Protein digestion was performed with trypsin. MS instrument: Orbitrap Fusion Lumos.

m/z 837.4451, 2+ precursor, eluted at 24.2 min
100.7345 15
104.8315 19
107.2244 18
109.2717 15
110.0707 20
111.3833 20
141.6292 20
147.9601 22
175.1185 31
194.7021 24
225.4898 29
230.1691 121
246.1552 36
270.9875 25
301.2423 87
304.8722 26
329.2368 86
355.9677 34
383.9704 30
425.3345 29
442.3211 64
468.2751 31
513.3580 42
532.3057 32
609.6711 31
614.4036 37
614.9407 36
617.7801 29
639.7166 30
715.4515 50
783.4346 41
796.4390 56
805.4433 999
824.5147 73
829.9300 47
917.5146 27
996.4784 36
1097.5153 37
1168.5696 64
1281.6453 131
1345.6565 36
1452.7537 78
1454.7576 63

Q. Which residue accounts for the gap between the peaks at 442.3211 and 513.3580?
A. The distance between the peaks is 71.0369, which fits the residue mass of alanine (A), 71.0371.

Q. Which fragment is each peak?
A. 805.4433 is precursor-CH4SO++; 1281.6453 is y12-CH4SO+; 230.1691 is cleaved tag; 301.2423 is a1+; 329.2368 is b1+; 442.3211 is b2+; 1168.5696 is y11-CH4SO+; 715.4515 is b5+; 513.3580 is b3+; 614.4036 is b4+; 1345.6565 is y12+; 246.1552 is y2+; 996.4784 is y9-CH4SO+; 175.1185 is y1+; 110.0707 is Imm-H

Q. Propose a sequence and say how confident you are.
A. (tmt)-VLATTHM(ox)QATEAR
P(correct): 0.99

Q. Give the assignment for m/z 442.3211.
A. m/z 442.3211 is identified as b2+, representing the first 2 residues (VL), charge 1+.

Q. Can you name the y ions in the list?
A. y1, y2 and y12.